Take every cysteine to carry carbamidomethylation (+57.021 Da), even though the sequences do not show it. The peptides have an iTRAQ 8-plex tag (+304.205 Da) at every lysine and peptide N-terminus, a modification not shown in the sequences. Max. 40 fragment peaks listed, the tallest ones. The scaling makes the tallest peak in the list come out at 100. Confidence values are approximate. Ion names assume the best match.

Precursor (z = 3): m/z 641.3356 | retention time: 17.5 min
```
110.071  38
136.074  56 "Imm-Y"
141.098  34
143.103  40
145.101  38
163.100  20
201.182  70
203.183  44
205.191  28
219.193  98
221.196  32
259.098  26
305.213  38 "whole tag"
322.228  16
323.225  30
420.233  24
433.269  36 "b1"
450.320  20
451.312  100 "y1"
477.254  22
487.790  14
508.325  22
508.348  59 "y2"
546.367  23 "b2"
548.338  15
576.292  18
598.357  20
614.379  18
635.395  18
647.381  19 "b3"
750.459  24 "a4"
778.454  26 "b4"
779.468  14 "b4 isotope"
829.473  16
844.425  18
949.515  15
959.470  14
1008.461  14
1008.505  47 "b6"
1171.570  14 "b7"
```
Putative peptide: QLTMDDYGSVGK
Confidence: 0.99
Next best: none found
Modifications: only the fixed ones; Calculated monoisotopic mass: 1921.0076 Da; Explained intensity: 37%; Bonds covered: 8 of 11; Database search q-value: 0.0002; Protein: ISWI chromatin-remodeling complex ATPase (Ahy_A07g030967, A0A445C2G8); Residues: 1055-1066; Taxon: Arachis hypogaea; Precursor neutral mass: 1920.985 Da

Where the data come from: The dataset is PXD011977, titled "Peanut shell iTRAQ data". Sample source (organism): Arachis hypogaea. The sample: run type: fraction series; material: shell; extract: high-pH reversed-phase peptide fraction; itraq channels: mixed treatment conditions. Protease for the digest: trypsin. Mass spectrometer: TripleTOF 5600.